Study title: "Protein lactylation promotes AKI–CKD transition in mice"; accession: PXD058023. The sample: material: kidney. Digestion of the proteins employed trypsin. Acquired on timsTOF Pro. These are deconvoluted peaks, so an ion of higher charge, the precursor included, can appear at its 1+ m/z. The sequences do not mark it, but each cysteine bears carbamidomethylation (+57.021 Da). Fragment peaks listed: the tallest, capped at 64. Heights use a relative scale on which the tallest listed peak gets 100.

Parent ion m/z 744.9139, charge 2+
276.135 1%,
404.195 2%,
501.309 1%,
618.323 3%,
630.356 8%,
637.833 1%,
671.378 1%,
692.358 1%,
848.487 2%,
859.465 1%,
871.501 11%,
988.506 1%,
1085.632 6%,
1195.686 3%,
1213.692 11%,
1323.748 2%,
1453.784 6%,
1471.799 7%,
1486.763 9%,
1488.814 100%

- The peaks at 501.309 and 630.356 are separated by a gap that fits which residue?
  A residue mass of 129.043, that of glutamate (E), matches the observed gap of 129.047.

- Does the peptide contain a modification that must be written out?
  Yes, the peptide carries hydroxyisobutyrylation on K4.

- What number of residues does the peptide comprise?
  The peptide has 11 residues.

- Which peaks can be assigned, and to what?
  276.14 is b2, 404.20 is b3, 501.31 is y4, 618.32 is b4, 630.36 is y5, 671.38 is y10(2+), 859.47 is b6, 871.50 is y7, 988.51 is b7, 1085.63 is y8, 1195.69 is y9-18, 1213.69 is y9, 1323.75 is y10-18, 1488.81 is prec

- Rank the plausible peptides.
  FQQK[hydroxyisobutyryl]QIENVLR
Chance of being right: 0.90